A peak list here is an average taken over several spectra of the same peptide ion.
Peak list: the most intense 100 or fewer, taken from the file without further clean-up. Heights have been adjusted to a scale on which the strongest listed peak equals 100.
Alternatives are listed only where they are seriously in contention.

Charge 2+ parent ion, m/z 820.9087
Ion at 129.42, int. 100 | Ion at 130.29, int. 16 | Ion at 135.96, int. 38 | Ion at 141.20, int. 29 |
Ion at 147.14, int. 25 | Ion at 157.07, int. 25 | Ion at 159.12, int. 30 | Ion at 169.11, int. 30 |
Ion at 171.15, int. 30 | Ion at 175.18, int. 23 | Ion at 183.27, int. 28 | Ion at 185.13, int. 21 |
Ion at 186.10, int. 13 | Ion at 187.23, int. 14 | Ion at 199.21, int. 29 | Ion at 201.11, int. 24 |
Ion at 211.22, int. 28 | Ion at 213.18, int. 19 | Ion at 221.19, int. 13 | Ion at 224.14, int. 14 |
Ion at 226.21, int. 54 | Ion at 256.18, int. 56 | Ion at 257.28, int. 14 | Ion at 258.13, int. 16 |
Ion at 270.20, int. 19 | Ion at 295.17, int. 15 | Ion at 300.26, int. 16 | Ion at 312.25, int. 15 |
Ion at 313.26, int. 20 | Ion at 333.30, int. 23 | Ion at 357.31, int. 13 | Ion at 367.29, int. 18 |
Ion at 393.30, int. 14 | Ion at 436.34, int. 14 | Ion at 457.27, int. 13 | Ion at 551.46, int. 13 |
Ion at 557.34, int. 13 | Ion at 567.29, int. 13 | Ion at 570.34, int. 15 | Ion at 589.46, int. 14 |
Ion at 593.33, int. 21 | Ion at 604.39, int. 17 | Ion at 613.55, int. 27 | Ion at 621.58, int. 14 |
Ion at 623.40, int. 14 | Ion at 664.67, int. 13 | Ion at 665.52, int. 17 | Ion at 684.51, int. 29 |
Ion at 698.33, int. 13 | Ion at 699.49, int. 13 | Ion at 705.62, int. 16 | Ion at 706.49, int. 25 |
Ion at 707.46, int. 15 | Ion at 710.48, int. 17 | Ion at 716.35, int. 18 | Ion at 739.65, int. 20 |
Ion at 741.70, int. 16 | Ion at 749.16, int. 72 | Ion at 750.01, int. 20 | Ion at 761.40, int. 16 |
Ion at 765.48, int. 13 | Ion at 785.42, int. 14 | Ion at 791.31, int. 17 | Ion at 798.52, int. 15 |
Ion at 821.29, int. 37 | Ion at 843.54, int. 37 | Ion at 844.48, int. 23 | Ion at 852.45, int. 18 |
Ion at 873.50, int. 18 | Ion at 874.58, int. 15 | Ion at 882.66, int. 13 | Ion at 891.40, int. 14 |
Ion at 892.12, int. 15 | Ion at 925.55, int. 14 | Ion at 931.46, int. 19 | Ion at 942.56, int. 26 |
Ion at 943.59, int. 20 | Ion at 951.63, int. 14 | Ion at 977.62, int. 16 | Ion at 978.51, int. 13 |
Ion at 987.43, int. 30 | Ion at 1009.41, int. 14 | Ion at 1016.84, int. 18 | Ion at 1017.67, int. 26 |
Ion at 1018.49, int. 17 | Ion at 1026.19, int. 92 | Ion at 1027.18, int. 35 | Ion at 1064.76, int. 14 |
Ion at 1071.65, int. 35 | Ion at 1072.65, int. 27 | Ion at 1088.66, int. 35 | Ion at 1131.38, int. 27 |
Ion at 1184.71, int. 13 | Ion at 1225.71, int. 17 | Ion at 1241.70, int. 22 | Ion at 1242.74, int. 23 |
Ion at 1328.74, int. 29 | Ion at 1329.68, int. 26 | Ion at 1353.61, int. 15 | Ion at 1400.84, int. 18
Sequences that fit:
1) GSPASGIEVHLEMWK, 99%
Molecular formula: C73H113N19O22S
Theoretical neutral mass: 1639.8028 Da
Intensity explained: 25%
Bonds covered: 11 of 14
Identified fragments:
y1	147.14
Imm-W	159.12
b3-H2O	224.14
b4-H2O	295.17
b4	313.26
y2	333.30
b6	457.27
b7	570.34
y4	593.33
y10^2	621.58
y5	706.49
y13^2	749.16
b9	798.52
y6	843.54
y6+i	844.48
y7-NH3	925.55
y7	942.56
y7+i	943.59
y8	1071.65
y8+i	1072.65
y9	1184.71
y10	1241.70
y11	1328.74
y11+i	1329.68

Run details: This one is from Zea mays. Tandem mass spectra were obtained by HCD. Fragment masses are of low resolution, good to about 0.5 m/z.